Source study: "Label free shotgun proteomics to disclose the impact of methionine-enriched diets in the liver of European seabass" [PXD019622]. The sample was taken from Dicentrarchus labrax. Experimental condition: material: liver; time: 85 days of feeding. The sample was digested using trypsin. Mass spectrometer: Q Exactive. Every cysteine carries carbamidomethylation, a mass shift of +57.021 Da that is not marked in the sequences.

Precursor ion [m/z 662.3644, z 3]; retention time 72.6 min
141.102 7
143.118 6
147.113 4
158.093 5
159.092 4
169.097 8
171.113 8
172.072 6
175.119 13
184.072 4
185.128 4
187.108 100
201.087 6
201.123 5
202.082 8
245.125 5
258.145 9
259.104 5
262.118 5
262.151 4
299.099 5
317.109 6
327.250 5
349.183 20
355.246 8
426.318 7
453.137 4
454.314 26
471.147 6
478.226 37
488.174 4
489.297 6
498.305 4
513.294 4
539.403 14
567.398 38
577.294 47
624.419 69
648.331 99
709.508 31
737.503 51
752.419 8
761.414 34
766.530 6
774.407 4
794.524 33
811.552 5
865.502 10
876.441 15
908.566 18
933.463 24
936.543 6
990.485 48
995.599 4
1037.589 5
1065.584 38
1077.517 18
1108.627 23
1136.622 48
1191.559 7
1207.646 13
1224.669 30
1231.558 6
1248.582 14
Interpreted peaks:
175.119 y1
262.151 y2
349.183 y3
478.226 y4
577.294 y5
648.331 y6
761.414 y7
876.441 y8
933.463 y9
990.485 y10
1077.517 y11
1191.559 y12
1248.582 y13
355.246 b3
454.314 b4
567.398 b5
624.419 b6
737.503 b7
794.524 b8
908.566 b9
995.599 b10
498.305 b10++
1224.669 b13
158.093 y1-NH3
245.125 y2-NH3
1231.558 y13-NH3
489.297 b10-H2O++
1207.646 b13-NH3
327.250 a3
426.318 a4
539.403 a5
709.508 a7
766.530 a8
143.118 IG-CO internal
171.113 IG internal
172.072 GN internal
184.072 NS-H2O internal
185.128 IA internal
202.082 NS internal
259.104 GNS internal
317.109 SGGD internal
ID: RVVVIGIGNSGGDIAVESSR
Assignment confidence: 99%
PTMs: none
Precursor error: +0.6 ppm
Intensity explained: 72%
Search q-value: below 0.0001
Taxon: Dicentrarchus labrax
Observed mass: 1984.071 Da